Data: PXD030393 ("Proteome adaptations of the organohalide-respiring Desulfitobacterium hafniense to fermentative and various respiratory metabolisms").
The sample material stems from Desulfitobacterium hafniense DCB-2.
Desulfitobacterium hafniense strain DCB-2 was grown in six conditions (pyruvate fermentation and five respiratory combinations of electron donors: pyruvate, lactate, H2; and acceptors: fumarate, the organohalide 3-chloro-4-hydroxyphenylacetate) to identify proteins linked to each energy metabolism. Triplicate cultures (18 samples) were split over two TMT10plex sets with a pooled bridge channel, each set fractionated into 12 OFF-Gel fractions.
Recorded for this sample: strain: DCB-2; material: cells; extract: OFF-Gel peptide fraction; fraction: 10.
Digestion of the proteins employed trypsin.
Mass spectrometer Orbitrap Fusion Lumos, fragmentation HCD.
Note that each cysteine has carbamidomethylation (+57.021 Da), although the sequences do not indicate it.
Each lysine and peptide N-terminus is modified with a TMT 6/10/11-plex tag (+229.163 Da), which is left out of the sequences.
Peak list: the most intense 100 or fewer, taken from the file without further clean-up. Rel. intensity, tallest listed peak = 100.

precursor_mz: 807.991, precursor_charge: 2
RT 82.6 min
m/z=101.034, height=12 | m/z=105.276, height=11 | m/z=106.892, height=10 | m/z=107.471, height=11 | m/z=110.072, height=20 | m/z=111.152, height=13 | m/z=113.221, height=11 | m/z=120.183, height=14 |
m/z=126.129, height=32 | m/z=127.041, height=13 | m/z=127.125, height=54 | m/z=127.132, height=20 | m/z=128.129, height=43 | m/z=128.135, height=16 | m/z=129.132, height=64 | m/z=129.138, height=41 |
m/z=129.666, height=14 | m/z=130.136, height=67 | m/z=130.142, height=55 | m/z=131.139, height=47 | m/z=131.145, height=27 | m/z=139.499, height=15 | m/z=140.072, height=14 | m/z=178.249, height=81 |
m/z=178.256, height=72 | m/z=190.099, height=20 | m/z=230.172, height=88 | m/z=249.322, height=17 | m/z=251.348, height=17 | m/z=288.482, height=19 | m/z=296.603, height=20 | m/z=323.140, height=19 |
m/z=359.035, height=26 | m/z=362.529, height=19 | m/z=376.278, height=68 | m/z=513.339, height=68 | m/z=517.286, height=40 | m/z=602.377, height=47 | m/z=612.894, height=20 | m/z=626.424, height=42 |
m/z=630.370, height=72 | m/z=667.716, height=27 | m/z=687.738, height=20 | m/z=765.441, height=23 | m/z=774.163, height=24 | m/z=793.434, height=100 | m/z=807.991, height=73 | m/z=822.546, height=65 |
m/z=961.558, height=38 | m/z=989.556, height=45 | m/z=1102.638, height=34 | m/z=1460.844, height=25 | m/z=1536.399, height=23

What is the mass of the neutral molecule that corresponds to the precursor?
1613.967 Da = 2 × (m/z − 1.00728).

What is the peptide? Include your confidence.
EGTLYPVLHK, near certain, 99%

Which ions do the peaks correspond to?
376.278 → y(1)
513.339 → y(2)
626.424 → y(3)
822.546 → y(5)
517.286 → b(3)
630.370 → b(4)
793.434 → b(5)
989.556 → b(7)
1102.638 → b(8)
602.377 → a(4)
765.441 → a(5)
961.558 → a(7)
807.991 → precursor(2+)
110.072 → immonium H
230.172 → tag ion
126.129 → reporter
127.125 → reporter
127.132 → reporter
128.129 → reporter
128.135 → reporter
129.132 → reporter
129.138 → reporter
130.136 → reporter
130.142 → reporter
131.139 → reporter
131.145 → reporter

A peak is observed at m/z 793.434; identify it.
You are looking at b(5) at m/z 793.434, which corresponds to the first 5 residues (EGTLY), charge 1+.

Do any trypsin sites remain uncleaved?
It has none.